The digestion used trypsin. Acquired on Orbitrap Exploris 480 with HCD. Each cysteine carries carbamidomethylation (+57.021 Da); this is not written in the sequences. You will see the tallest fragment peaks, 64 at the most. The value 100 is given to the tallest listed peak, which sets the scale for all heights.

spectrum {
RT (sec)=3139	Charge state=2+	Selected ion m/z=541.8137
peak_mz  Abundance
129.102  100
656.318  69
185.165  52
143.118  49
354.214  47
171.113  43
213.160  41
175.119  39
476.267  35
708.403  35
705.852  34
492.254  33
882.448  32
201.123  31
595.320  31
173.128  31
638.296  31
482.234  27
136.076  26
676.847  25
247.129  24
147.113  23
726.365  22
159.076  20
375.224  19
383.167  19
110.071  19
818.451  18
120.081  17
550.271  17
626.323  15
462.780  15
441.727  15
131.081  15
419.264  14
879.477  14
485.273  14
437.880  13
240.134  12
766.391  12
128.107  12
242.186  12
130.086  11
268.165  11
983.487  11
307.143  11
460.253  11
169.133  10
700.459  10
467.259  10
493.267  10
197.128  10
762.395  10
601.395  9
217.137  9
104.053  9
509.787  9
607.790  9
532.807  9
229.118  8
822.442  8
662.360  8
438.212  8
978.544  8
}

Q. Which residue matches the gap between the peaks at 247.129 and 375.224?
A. Spacing 128.095 -> lysine (K), residue mass 128.095.

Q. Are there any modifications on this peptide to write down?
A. None.

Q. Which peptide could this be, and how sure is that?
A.
#1 SASHVLLKDL 0.99

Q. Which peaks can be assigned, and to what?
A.
476.27	b9++
708.40	b7
595.32	b6
482.23	b5
247.13	y2
159.08	b2
375.22	y3
383.17	b4
110.07	immonium H
462.78	y8++
131.08	a2
419.26	y7++
700.46	y6
467.26	b9-H2O++
601.40	y5
532.81	parent-H2O++
229.12	y2-H2O
Looks chimeric with: VAVTGSEVLKPAYCK (3+), giving y1 147.11, b2 171.11, y2 307.14, y5 638.30, y6 766.39, y7 879.48, y8 978.54